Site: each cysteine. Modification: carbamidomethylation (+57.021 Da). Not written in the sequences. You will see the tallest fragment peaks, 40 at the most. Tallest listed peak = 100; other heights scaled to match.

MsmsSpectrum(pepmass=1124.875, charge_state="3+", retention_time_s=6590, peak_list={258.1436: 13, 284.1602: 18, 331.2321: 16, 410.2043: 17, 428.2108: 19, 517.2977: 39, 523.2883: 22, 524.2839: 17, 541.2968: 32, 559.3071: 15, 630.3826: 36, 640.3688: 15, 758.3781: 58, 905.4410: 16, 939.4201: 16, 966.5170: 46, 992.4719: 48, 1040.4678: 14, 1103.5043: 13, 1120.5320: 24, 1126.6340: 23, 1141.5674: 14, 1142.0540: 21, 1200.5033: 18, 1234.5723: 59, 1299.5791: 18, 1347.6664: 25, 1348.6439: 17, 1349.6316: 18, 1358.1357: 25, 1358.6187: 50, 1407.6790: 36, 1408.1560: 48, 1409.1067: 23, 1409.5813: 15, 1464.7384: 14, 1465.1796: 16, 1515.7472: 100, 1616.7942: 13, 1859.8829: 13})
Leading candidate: TSLGSIVCTGDFKFDQTPALNQSCDIGEIAK
Probability correct: 90%
Molecular formula: C144H230N38O51S2
Calculated monoisotopic mass: 3371.6014 Da
Matched intensity: 61%
Taxon: Bacillus atrophaeus
Explained peaks: {"y14": 1515.7472, "y11": 1234.5723, "y14++": 758.3781, "y9": 992.4719, "y5": 517.2977, "y6": 630.3826, "b6-H2O": 541.2968, "y24++": 1358.1357, "y12": 1347.6664, "y10": 1120.5320, "b5-H2O": 428.2108, "b13-NH3": 1349.6316, "b3-H2O": 284.1602, "internal PALNQ": 524.2839, "y8": 905.4410, "y3": 331.2321, "b6": 559.3071, "b7-H2O": 640.3688, "y20++": 1141.5674, "y17": 1859.8829, "y10-NH3": 1103.5043, "y15": 1616.7942, "internal SLG": 258.1436}

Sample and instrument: Source organism: Bacillus atrophaeus ATCC 9372. Conditions of this sample: strain: ATCC 9372; material: spores; extract: SDS-PAGE single band, trypsin digest. Digestion protease: trypsin. The experiment used Q Exactive HF as its mass spectrometer.